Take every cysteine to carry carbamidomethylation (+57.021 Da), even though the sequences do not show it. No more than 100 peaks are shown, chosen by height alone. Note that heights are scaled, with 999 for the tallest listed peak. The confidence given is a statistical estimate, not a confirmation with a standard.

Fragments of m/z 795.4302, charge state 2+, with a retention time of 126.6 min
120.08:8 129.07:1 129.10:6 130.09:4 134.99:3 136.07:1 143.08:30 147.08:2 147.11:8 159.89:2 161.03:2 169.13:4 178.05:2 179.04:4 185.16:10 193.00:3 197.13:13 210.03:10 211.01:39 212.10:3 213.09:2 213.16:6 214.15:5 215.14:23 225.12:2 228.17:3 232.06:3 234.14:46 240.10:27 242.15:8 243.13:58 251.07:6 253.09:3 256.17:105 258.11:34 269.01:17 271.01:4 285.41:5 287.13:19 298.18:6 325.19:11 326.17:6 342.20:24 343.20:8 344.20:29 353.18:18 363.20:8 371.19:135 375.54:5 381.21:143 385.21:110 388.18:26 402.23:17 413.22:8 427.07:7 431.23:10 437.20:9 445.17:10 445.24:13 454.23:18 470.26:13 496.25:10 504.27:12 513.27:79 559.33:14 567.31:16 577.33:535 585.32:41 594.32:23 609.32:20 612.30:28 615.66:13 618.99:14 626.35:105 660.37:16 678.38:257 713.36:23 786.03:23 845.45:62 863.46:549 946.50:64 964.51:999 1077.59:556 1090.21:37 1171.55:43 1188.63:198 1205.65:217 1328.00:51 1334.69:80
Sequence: [+43.0058]-VLEQLTGQTPVFSK
Probability correct: 0.85
Other candidates: anything else 0.15
Modified residues: carbamylation on the N-terminus; Error: -0.1 ppm; Share of listed intensity explained: 89%; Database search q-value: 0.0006; Organism: Homo sapiens; Observed mass: 1588.846 Da; Order not fixed by the main ion series: G7-Q8, P10-V11
Assigned peaks: y1+ at 147.11, y2+ at 234.14, y3+ at 381.21, y5+ at 577.33, y6+ at 678.38, y8+ at 863.46, y9+ at 964.51, y10+ at 1077.59, y11+ at 1205.65, y12+ at 1334.69, b1+ at 143.08, b2+ at 256.17, b3+ at 385.21, b4+ at 513.27, b5+ at 626.35, y1-H2O+ at 129.10, y1-NH3+ at 130.09, y3-H2O+ at 363.20, y5-H2O+ at 559.33, y6-H2O+ at 660.37, y8-H2O+ at 845.45, y9-H2O+ at 946.50, y11-NH3+ at 1188.63, y11-H2O++ at 594.32, b5-NH3+ at 609.32, a2+ at 228.17, int. PV-CO at 169.13, int. PV at 197.13, int. QL-CO at 214.15, int. LT at 215.14, int. LE-H2O at 225.12, int. EQ-H2O at 240.10, int. QL at 242.15, int. LE at 243.13, int. EQ at 258.11, int. TGQ at 287.13, int. TPV at 298.18, int. QLT-H2O at 325.19, int. QLT at 343.20, int. PVF at 344.20, int. LEQ-H2O at 353.18, int. LEQ at 371.19, int. TGQT at 388.18, imm. F at 120.08

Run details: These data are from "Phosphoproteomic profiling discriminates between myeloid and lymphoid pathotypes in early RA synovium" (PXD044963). Derived from Homo sapiens. Experimental condition: material: synovial tissue biopsy; clinical group: rheumatoid arthritis, lymphoid pathotype; treatment: none (treatment-naive); extract: total proteome. Peptides were generated by digestion with trypsin. Data were collected on Q Exactive.